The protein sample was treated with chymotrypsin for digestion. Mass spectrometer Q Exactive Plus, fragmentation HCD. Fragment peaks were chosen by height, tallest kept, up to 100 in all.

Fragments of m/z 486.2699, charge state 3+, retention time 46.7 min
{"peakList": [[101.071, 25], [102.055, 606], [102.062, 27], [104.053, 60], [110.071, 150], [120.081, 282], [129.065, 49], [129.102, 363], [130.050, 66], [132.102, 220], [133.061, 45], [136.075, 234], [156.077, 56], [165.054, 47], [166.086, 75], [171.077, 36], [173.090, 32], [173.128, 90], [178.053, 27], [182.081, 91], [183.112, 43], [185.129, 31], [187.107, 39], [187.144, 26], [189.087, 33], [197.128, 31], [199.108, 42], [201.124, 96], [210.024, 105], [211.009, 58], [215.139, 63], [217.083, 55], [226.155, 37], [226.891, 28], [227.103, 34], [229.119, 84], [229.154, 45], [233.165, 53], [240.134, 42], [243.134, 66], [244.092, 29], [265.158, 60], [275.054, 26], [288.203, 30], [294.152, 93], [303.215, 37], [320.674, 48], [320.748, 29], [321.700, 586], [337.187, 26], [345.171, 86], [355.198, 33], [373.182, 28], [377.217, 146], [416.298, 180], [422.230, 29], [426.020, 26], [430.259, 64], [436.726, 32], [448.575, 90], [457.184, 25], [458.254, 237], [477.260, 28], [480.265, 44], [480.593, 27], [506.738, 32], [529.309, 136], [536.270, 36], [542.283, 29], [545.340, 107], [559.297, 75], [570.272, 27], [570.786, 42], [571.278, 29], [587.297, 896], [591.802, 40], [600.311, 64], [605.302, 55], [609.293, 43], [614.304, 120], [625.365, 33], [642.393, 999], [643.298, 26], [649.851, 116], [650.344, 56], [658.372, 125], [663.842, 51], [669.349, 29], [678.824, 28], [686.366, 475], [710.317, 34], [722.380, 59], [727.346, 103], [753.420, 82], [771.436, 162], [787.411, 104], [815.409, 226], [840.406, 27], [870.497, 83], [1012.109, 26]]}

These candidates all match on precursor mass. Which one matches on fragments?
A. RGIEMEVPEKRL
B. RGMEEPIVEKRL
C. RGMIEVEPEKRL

C, RGMIEVEPEKRL. Tally of matched b and y ions: 10 for A, 6 for B and 15 for C.

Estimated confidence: confident, 99%
Interpreted peaks: 132.102 y1 +L; 288.203 y2 +R; 416.298 y3 +K; 545.340 y4 +E; 642.393 y5 +P; 321.700 y5 2+; 771.436 y6 +E; 870.497 y7 +V; 345.171 b3 +RGM; 173.090 b3 2+; 458.254 b4 +I; 587.297 b5 +E; 294.152 b5 2+; 686.366 b6 +V; 815.409 b7 +E; 625.365 y5-NH3; 753.420 y6-H2O; 377.217 y6-H2O 2+; 570.272 b5-NH3; 430.259 a4; 658.372 a6; 787.411 a7; 480.265 p-H2O 3+; 480.593 p-NH3 3+; 199.108 internal EP-CO; 201.124 internal EV-CO; 215.139 internal IE-CO; 227.103 internal EP; 229.119 internal EV; 243.134 internal IE; 337.187 internal PEK-H2O; 355.198 internal PEK; 102.055 imm E; 104.053 imm M